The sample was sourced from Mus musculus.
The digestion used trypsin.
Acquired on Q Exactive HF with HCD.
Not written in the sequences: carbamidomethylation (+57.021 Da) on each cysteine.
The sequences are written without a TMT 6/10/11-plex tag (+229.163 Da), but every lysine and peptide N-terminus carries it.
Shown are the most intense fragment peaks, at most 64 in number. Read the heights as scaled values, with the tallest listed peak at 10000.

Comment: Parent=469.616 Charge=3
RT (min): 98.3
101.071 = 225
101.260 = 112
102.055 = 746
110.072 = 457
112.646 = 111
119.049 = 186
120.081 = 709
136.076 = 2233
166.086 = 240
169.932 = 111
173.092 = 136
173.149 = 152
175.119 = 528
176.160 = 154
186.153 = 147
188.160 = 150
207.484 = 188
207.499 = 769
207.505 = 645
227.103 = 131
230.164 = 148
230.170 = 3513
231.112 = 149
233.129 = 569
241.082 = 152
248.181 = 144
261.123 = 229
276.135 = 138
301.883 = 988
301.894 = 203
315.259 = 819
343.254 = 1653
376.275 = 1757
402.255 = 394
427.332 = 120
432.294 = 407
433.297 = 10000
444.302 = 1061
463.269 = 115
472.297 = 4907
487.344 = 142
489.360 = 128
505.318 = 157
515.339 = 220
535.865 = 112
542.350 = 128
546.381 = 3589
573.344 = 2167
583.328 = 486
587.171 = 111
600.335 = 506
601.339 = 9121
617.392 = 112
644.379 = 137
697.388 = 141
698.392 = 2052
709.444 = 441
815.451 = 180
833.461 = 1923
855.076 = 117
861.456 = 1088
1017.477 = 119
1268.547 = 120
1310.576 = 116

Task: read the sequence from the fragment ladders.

Precursor at m/z 469.616 and 3+, hence neutral mass 1405.826 Da.

y series (read from the C-terminus; start 19.018, water plus a proton):
y1 376.275: +357.257 = K(+229.16)
y2 433.297: +57.022 = G
y3 546.381: +113.084 = L/I
y4 709.444: +163.063 = Y
Whole peptide (MH+) minus the last y ion: 697.39 = an unassigned stretch

Take a proton (1.007) as the start and read the b series from the N-terminus:
b1 343.254: +342.247 = L/I with the terminal +229.16
b2 472.297: +129.043 = E
b3 601.339: +129.042 = E
b4 698.392: +97.053 = P
b5 861.456: +163.064 = Y
Delta (MH+ - H2O - last b): 527.37 = an unassigned stretch

Peptide match LEEPYLGK; calc. mass 1405.822 Da. Note that the steps do not separate L from I.

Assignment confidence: 0.99
What each peak is: 102.055 (Imm-E) | 136.076 (Imm-Y) | 227.103 (int EP) | 230.170 (tag ion) | 233.129 (int PY-CO) | 261.123 (int PY) | 315.259 (a1) | 343.254 (b1) | 376.275 (y1) | 433.297 (y2) | 444.302 (a2) | 472.297 (b2) | 546.381 (y3) | 573.344 (a3) | 583.328 (b3-H2O) | 601.339 (b3) | 698.392 (b4) | 709.444 (y4) | 833.461 (a5) | 861.456 (b5)